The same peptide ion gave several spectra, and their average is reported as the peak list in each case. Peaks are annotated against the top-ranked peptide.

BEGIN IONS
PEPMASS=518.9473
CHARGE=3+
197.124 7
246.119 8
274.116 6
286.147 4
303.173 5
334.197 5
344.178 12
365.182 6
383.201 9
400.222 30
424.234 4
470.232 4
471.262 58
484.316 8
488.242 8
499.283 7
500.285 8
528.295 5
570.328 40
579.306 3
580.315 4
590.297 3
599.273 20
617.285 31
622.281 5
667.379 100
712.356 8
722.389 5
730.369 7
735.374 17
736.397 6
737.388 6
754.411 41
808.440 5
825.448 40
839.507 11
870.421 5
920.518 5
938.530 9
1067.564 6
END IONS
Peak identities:
* 303.173 = y_2
* 400.222 = y_3
* 471.262 = y_4
* 570.328 = y_5
* 667.379 = y_6
* 334.197 = y_6++
* 754.411 = y_7
* 825.448 = y_8
* 938.530 = y_9
* 1067.564 = y_10
* 274.116 = b_2
* 488.242 = b_4
* 617.285 = b_5
* 730.369 = b_6
* 286.147 = y_2-NH3
* 383.201 = y_3-NH3
* 736.397 = y_7-H2O
* 737.388 = y_7-NH3
* 920.518 = y_9-H2O
* 470.232 = b_4-H2O
* 599.273 = b_5-H2O
* 712.356 = b_6-H2O
* 870.421 = b_8-H2O
* 246.119 = a_2
* 197.124 = internal-PV
* 344.178 = internal-TLE
Candidate: SWTLEIASPVAPQR
Confidence in the match: very strong
Modified residues: none; Calculated monoisotopic mass: 1553.8202 Da; Matched intensity: 84%; Bonds covered: 10 of 13

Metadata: Taxon: Zea mays. Fragmentation mode: CID.